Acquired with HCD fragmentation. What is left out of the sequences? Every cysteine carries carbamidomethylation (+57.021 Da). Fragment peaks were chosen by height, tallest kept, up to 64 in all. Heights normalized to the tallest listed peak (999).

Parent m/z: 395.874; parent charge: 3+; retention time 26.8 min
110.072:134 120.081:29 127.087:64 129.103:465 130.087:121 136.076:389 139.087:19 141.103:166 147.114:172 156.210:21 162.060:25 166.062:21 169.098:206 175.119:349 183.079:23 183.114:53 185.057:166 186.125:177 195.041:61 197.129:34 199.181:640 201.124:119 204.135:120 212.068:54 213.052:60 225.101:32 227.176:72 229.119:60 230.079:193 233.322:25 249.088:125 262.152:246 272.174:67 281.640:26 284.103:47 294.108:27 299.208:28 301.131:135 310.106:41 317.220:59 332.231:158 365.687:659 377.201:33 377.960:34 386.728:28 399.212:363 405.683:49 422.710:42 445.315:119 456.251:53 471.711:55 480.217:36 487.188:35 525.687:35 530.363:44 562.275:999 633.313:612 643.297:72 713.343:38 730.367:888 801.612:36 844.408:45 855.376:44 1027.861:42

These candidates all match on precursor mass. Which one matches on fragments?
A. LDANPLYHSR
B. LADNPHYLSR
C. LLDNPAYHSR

(C)
The b and y ion matches total 6 for A, 2 for B and 13 for C.

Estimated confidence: confident
Annotation:
H immonium 110.07
Y immonium 136.08
internal PA-CO 141.10
internal PA 169.10
y1 175.12
a2 199.18
internal LD-CO 201.12
internal HS 225.10
b2 227.18
internal LD 229.12
internal DN 230.08
y2 262.15
y4^2+ 281.64
internal YH 301.13
y6^2+ 365.69
y3 399.21
y7^2+ 422.71
b4 456.25
y8-NH3^2+ 471.71
y8^2+ 480.22
y4 562.28
y5 633.31
y6-NH3 713.34
y6 730.37
y7 844.41